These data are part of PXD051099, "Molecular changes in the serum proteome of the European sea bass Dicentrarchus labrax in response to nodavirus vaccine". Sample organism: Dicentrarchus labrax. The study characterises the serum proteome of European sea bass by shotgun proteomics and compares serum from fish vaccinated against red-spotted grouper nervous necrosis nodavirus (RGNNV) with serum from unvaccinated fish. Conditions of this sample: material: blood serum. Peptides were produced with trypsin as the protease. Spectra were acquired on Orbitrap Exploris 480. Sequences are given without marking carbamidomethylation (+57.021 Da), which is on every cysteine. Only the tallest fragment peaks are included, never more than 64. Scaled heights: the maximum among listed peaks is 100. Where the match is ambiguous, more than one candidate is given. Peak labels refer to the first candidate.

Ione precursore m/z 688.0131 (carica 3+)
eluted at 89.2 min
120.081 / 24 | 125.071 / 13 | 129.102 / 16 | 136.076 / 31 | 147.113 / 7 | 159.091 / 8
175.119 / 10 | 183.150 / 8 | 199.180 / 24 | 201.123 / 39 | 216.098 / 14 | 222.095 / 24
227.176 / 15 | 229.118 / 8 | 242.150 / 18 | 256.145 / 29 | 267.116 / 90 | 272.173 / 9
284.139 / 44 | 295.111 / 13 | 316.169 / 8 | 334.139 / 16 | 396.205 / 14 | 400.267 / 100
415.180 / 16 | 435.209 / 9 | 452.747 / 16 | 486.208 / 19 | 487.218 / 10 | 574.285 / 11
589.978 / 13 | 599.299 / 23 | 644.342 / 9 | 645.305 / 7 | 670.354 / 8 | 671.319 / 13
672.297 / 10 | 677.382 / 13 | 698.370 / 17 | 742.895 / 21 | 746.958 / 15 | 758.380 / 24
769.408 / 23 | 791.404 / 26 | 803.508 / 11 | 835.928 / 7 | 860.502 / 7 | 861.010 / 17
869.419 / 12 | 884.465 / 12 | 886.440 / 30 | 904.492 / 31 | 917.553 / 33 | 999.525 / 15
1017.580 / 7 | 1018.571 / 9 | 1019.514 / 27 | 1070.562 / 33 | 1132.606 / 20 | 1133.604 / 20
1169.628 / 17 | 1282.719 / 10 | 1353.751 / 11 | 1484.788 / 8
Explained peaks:
129.102: y1-H2O
136.076: imm Y
147.113: y1
159.091: imm W
267.116: a2
295.111: b2
316.169: int MAL
400.267: y3
415.180: int PWM
435.209: y7-NH3^2
589.978: y15^3
599.299: int PWMAL
644.342: y5
677.382: y12^2
698.370: int PWMALV
742.895: y13^2
758.380: y6
869.419: y7-NH3
884.465: y15^2
886.440: y7
999.525: y8
1070.562: y9
1169.628: y10
1282.719: y11
1353.751: y12
1484.788: y13
Likeliest peptide: MYPWMALVAIQNEDPRK (confidence 99%)
Modifications: none
Calculated mass: 2061.0176 Da
Intensity explained: 46%
Backbone bonds with an ion: 12 of 16
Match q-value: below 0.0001
Protein match: C3/C5 convertase (LOC127363596, A0A8C4EH92)
Position in protein: 498-514
Taxon: Dicentrarchus labrax
Measured neutral mass: 2061.017 Da
Stretches of unproven order: M1-Y2, P3-W4, E13-D14, P15-R16